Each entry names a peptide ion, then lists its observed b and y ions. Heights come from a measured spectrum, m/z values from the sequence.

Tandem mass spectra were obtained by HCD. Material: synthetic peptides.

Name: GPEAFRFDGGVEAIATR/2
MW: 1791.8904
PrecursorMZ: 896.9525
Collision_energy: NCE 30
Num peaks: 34
155.081 7 b2
175.119 29 y1
276.167 5 y2
284.124 12 b3
347.204 8 y3
355.161 8 b4
460.288 5 y4
502.230 3 b5
531.325 32 y5
567.272 3 b11^2+
631.794 9 b12^2+
658.331 11 b6
660.367 4 y6
667.312 14 b13^2+
719.875 3 y13^2+
723.854 3 b14^2+
755.394 59 y14^2+
759.436 1 y7
805.399 3 b7
816.457 5 y8
819.915 5 y15^2+
868.442 6 y16^2+
873.479 100 y9
920.426 81 b8
977.448 2 b9
988.506 16 y10
1034.469 3 b10
1133.537 5 b11
1135.574 23 y11
1262.580 19 b12
1333.617 10 b13
1446.701 8 b14
1517.738 4 b15
1618.786 6 b16

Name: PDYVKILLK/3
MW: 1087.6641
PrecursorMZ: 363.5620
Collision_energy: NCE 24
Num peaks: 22
147.113 52 y1
187.144 2 y3^2+
213.087 35 b2
243.686 32 y4^2+
260.197 37 y2
302.160 8 b5^2+
307.734 9 y5^2+
357.268 8 y6^2+
358.703 52 b6^2+
373.281 80 y3
376.150 82 b3
415.245 24 b7^2+
438.799 37 y7^2+
471.787 9 b8^2+
475.219 40 b4
486.365 54 y4
496.313 100 y8^2+
603.314 15 b5
614.460 14 y5
713.528 8 y6
716.398 8 b6
829.482 7 b7

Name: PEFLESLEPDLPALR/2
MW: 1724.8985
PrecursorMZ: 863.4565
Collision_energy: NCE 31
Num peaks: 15
175.119 16 y1
227.103 77 b2
374.171 64 b3
456.293 31 y4
487.255 23 b4
616.298 27 b5
703.330 7 b6
781.457 100 y7
910.499 57 y8
945.456 12 b8
1023.583 24 y9
1110.615 64 y10
1239.658 51 y11
1352.742 20 y12
1499.810 14 y13

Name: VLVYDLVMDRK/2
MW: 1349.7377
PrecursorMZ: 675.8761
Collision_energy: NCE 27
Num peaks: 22
147.113 12 y1
213.160 100 b2
303.214 22 y2
312.228 32 b3
418.241 7 y3
438.734 2 y7^2+
475.292 3 b4
520.266 26 y8^2+
549.281 24 y4
569.800 72 y9^2+
590.318 13 b5
626.342 29 y10^2+
648.350 30 y5
703.403 7 b6
761.434 28 y6
802.471 4 b7
876.461 41 y7
1039.524 85 y8
1048.538 3 b9
1138.593 47 y9
1204.639 4 b10
1251.677 3 y10

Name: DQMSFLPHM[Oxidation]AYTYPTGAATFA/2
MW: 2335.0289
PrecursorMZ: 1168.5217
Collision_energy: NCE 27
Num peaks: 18
237.123 33 y2
244.093 31 b2
338.171 16 y3
375.133 12 b3
409.208 6 y4
462.165 8 b4
722.318 14 b6
735.367 100 y8
801.342 10 b13^2+
898.430 28 y9
928.903 10 b16^2+
956.429 8 b8
964.421 15 b17^2+
999.940 9 b18^2+
1050.464 7 b19^2+
1174.502 11 b10
1337.565 13 b11
1601.676 11 b13

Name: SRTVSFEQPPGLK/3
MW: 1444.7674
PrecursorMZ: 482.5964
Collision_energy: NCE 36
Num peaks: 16
147.113 23 y1
244.140 5 b2
256.166 13 y5^2+
260.197 15 y2
266.148 3 b5^2+
317.218 11 y3
345.188 8 b3
414.271 55 y4
444.257 16 b4
511.324 100 y5
531.289 53 b5
678.357 40 b6
768.425 3 y7
807.400 32 b7
915.493 3 y8
935.458 3 b8

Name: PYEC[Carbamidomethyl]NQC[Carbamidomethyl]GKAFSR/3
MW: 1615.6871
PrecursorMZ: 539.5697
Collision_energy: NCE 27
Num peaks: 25
175.119 2 y1
261.123 16 b2
262.151 3 y2
304.679 1 y5^2+
333.190 2 y6^2+
390.166 7 b3
409.219 6 y3
413.205 4 y7^2+
477.235 2 y8^2+
480.257 16 y4
534.256 10 y9^2+
550.197 2 b4
604.745 1 b10^2+
608.352 2 y5
614.271 35 y10^2+
664.240 2 b5
665.373 9 y6
678.793 100 y11^2+
760.324 97 y12^2+
792.298 2 b6
825.404 7 y7
953.462 2 y8
1009.350 1 b8
1067.505 2 y9
1227.536 1 y10

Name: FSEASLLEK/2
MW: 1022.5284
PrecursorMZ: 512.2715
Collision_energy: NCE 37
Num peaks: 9
147.113 91 y1
235.108 55 b2
276.155 50 y2
389.239 64 y3
502.324 14 y4
589.356 35 y5
660.393 57 y6
789.435 48 y7
876.467 100 y8

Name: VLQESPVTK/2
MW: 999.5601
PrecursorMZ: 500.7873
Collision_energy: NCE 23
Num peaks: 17
147.113 2 y1
213.160 42 b2
248.160 4 y2
266.160 1 y5^2+
341.218 12 b3
347.229 1 y3
394.711 49 y7^2+
444.282 8 y4
451.253 25 y8^2+
470.261 3 b4
531.314 14 y5
557.293 2 b5
660.356 40 y6
753.414 1 b7
788.415 100 y7
854.462 1 b8
901.499 10 y8

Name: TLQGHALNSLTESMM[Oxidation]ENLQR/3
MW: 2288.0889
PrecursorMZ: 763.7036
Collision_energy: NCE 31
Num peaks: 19
175.119 83 y1
215.139 55 b2
303.178 44 y2
416.262 24 y3
461.741 16 b9^2+
530.305 52 y4
568.807 18 b11^2+
608.315 19 b6
659.347 88 y5
721.399 55 b7
806.383 99 y6
835.442 23 b8
922.474 100 b9
937.423 77 y7
937.425 77 b17^2+
1024.455 85 y8
1035.558 28 b10
1153.498 53 y9
1254.545 25 y10